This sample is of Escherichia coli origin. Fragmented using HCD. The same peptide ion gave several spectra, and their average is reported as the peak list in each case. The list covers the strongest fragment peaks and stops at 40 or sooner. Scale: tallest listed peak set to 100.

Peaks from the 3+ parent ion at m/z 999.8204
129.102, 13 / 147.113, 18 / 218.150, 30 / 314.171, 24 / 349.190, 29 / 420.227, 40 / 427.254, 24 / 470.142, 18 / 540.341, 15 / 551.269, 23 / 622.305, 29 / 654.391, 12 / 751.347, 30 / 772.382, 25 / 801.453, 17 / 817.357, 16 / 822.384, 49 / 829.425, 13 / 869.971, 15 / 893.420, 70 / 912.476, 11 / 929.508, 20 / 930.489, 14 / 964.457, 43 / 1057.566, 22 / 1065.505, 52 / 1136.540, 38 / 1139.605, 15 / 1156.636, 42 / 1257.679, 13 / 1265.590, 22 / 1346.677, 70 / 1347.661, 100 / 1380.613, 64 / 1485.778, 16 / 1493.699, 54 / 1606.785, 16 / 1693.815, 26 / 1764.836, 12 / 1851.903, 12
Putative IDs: {"VTLDLTGLDM[+15.9949]ASASLLDEATAAAEAMAMAK": "almost certain"}
PTMs: oxidation on M10
Elemental formula: C125H213N31O47S3
Calculated mass: 2996.4392 Da
Source protein: Glycine dehydrogenase (decarboxylating) (gcvP, P33195)
Position in protein: 133-162
Stretches of unproven order: V1-S12
Annotation:
m/z 129.10: y1-H2O
m/z 147.11: y1
m/z 218.15: y2
m/z 349.19: y3
m/z 420.23: y4
m/z 551.27: y5
m/z 622.31: y6
m/z 751.35: y7
m/z 822.38: y8
m/z 893.42: y9
m/z 964.46: y10
m/z 1065.51: y11
m/z 1136.54: y12
m/z 1265.59: y13
m/z 1380.61: y14
m/z 1493.70: y15
m/z 1606.79: y16
m/z 1693.82: y17
m/z 1764.84: y18